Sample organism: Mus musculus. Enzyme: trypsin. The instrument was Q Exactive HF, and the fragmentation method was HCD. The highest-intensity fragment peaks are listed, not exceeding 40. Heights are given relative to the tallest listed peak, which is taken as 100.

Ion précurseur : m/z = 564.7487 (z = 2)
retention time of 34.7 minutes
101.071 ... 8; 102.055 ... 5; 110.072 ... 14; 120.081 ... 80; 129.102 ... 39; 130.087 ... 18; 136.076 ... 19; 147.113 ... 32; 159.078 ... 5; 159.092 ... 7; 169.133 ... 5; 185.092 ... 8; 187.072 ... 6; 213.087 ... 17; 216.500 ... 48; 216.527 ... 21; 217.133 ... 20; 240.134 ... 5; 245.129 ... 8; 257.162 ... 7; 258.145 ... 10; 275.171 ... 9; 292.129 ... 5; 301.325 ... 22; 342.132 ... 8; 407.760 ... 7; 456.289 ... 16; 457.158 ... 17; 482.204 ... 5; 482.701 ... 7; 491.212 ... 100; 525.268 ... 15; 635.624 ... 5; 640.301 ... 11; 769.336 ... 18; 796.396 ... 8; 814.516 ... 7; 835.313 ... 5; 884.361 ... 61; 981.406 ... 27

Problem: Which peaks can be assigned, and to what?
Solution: 147.113 y1 +K | 275.171 y2 +Q | 525.268 y4 +SY | 640.301 y5 +D | 769.336 y6 +E | 884.361 y7 +D | 981.406 y8 +P | 491.212 y8++ | 245.129 b2 +FP | 129.102 y1-H2O | 130.087 y1-NH3 | 257.162 y2-H2O | 258.145 y2-NH3 | 482.204 y8-H2O++ | 482.701 y8-NH3++ | 217.133 a2 | 185.092 int PD-CO | 213.087 int PD | 292.129 int YQ | 342.132 int PDE | 457.158 int PDED | 101.071 Q immonium | 102.055 E immonium | 120.081 F immonium | 136.076 Y immonium

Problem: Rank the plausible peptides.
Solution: FPDEDSYQK, probability 0.90

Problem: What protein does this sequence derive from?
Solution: Phosphofurin acidic cluster sorting protein 1 (Pacs1, Q8K212), residues 734 to 742.

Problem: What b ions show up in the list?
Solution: b2.

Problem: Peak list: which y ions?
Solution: y1, y2, y4, y5, y6, y7 and y8.